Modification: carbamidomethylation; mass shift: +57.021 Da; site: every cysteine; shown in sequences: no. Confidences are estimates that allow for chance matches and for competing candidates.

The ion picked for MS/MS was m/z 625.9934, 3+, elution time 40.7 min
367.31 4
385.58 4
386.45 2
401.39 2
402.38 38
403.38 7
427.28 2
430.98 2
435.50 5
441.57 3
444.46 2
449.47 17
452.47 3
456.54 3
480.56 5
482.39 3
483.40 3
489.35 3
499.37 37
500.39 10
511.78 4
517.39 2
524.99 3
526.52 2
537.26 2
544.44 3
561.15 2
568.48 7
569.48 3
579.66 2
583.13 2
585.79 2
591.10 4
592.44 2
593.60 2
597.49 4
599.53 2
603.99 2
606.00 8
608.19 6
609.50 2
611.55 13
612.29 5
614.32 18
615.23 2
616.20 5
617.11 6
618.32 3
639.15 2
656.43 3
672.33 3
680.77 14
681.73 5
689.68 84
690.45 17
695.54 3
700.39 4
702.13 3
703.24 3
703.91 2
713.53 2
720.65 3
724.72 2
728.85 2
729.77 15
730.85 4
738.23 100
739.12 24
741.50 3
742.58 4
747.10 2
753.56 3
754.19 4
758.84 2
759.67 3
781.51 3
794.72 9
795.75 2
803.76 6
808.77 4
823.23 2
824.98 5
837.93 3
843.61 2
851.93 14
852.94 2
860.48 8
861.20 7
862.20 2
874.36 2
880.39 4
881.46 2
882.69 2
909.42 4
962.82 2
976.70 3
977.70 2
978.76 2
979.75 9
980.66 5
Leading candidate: RNLDIERPTYTN(deam)LNR (high)
Modified residues: deamidation on N12; Molecular formula: C79H130N26O27; Theoretical neutral mass: 1874.9599 Da; Error: -0.8 ppm; Bonds covered: 6 of 14
Interpreted peaks:
402.38 → y3
517.39 → y4
781.51 → y6
979.75 → y8
689.68 → y11 2+
499.37 → b4
741.50 → b6
449.47 → b7 2+
738.23 → b12 2+
680.77 → b11 2+ or y11-H2O 2+
794.72 → b13 2+ or y13-H2O 2+
403.38 → y3 isotope
500.39 → b4 isotope
980.66 → y8 isotope

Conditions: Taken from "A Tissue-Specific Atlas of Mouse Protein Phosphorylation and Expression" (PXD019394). Organism: Mus musculus. Conditions of this sample: run type: fraction series; material: brain; extract: whole proteome, in-gel tryptic digest; fraction: 8. Proteins were subjected to digestion with trypsin. Which instrument and fragmentation? LTQ Orbitrap and CID. The fragment scans are low resolution (about ±0.5 m/z).